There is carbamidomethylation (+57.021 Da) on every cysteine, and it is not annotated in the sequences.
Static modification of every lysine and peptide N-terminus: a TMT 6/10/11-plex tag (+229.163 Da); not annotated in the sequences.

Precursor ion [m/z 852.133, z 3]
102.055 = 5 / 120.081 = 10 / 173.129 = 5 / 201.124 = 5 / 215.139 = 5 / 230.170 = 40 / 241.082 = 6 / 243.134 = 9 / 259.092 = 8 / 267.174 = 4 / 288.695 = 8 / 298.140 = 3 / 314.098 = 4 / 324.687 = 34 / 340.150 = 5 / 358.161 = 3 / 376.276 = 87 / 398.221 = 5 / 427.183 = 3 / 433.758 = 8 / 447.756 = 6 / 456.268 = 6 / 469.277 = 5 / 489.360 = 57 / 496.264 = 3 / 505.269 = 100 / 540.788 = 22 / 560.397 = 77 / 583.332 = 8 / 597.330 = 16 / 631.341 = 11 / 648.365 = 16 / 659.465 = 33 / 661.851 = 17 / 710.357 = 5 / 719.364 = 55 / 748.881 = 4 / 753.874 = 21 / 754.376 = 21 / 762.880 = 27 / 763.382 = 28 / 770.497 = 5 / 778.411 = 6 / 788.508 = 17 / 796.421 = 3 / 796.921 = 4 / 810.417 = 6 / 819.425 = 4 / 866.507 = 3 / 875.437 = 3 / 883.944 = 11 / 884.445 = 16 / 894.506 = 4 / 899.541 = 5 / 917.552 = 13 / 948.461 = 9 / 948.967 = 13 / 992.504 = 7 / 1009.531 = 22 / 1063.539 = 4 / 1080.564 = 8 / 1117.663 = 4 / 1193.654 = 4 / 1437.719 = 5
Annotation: 376.276 -> y1 | 489.360 -> y2 | 560.397 -> y3 | 659.465 -> y4 | 788.508 -> y5 | 917.552 -> y6 | 1117.663 -> y8 | 267.174 -> b2++ | 648.365 -> b3 | 324.687 -> b3++ | 398.221 -> b4++ | 894.506 -> b5 | 447.756 -> b5++ | 1009.531 -> b6 | 505.269 -> b6++ | 1080.564 -> b7 | 540.788 -> b7++ | 1193.654 -> b8 | 597.330 -> b8++ | 661.851 -> b9++ | 1437.719 -> b10 | 719.364 -> b10++ | 762.880 -> b11++ | 819.425 -> b12++ | 883.944 -> b13++ | 948.461 -> b14++ | 770.497 -> y5-H2O | 899.541 -> y6-H2O | 631.341 -> b3-NH3 | 778.411 -> b4-NH3 | 992.504 -> b6-NH3 | 496.264 -> b6-H2O++ | 1063.539 -> b7-NH3 | 710.357 -> b10-H2O++ | 753.874 -> b11-H2O++ | 810.417 -> b12-H2O++ | 875.437 -> b13-NH3++ | 866.507 -> a5 | 173.129 -> SL-CO internal | 201.124 -> SL internal | 215.139 -> LE-CO internal | 241.082 -> EE-H2O internal | 243.134 -> LE internal | 259.092 -> EE internal | 340.150 -> LED-H2O internal | 358.161 -> LED internal | 102.055 -> Imm-E | 120.081 -> Imm-F | 230.170 -> cleaved tag | 754.376 -> b11-H2O++ iso1 | 763.382 -> b11++ iso1 | 884.445 -> b13++ iso1 | 948.967 -> b14++ iso1
Putative IDs:
- FRDFVDALEDSLEEVALK	0.99
Matched intensity: 94%
Cleavages seen: 16 of 17
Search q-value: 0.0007
Protein: Pre-B-cell leukemia transcription factor-interacting protein 1 (Pbxip1, Q3TVI8)
Order not shown by the fragments: F1-R2

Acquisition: Biological source: Mus musculus. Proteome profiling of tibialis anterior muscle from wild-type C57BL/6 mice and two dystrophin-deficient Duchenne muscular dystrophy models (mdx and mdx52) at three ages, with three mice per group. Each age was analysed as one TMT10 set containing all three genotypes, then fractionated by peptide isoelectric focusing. Sample details: strain: C57BL/6 background; material: tibialis anterior muscle; health: mixed: healthy and Duchenne muscular dystrophy models; time: 80 weeks of age; multiplexed genotypes: wild type, mdx, mdx52 (3 mice each); fraction: IEF fraction 20. Peptides were generated by digestion with trypsin. Run on Q Exactive, fragmented with HCD.